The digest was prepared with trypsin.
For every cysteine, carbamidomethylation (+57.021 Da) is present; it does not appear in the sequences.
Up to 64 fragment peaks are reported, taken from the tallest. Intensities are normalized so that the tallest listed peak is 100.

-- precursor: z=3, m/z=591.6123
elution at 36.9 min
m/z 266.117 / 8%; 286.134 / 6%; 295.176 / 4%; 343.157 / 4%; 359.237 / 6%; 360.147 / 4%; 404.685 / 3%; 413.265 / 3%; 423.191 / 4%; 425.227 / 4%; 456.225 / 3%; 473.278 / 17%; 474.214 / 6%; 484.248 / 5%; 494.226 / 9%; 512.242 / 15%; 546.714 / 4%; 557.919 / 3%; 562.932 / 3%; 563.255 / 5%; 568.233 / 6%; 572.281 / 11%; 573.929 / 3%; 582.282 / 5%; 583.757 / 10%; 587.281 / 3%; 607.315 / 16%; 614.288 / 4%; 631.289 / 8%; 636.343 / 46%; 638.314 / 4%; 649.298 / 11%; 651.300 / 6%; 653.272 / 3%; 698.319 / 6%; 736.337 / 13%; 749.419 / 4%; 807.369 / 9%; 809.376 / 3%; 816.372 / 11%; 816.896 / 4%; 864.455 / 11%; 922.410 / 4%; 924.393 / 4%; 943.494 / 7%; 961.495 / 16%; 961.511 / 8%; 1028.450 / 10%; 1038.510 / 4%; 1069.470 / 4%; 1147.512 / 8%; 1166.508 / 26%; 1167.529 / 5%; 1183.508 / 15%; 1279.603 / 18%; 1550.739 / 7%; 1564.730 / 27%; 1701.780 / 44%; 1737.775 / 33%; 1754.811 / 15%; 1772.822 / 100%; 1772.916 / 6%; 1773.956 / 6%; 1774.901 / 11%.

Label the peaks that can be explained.
y4+ 512.242, y5+ +H 649.298, y6+ +S 736.337, y7+ +A 807.369, y8+ +D 922.410, y9+ +F 1069.470, y10+ +P 1166.508, y10++ 583.757, y11+ +L 1279.603, y14+ +GID 1564.730, y15+ +H 1701.780, b5+ 494.226, b6+ +L 607.315, y5-H2O+ 631.289, precursor+ 1772.822

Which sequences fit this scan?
{"AHGIDLPFDASHSYSR": "99%"}